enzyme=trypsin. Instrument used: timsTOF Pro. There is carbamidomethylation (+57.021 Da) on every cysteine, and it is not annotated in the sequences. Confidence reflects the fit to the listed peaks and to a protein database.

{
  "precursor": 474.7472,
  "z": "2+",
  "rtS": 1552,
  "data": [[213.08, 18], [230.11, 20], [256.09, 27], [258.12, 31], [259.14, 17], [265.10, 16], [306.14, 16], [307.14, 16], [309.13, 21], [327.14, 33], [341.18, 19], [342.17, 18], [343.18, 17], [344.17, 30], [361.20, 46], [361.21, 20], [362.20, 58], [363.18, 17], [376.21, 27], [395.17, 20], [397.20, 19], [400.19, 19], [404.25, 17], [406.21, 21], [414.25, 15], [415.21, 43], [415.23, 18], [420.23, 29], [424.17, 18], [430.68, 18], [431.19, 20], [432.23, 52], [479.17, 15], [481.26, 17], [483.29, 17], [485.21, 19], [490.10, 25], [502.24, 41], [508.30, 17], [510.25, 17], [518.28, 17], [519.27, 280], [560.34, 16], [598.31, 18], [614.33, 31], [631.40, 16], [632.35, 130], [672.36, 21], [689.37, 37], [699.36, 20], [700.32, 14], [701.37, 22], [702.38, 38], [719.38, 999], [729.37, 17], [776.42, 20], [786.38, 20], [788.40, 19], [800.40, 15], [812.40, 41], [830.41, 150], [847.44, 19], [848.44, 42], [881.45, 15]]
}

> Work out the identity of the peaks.
y6: 719.38
y4: 519.27
y7-NH3: 830.41
y5: 632.35
y3: 432.23
y2: 361.20
y3-NH3: 415.21
y4-NH3: 502.24
internal-AW: 258.12
y5-H2O: 614.33
y2-NH3: 344.17
y6-H2O: 701.37
y7: 847.44
b2-NH3: 213.08

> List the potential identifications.
TQSLSAWR - high, 99%

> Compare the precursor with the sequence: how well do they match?
Calculated m/z 474.7485 implies an error of -2.8 ppm.

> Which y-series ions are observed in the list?
y2, y3, y4, y5, y6 and y7.

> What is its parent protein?
Complement C4-B isoform X1 (c4b, A0A6P6R371, Carassius auratus), residues 1200 to 1207 (other genes whose proteins hold it: 6).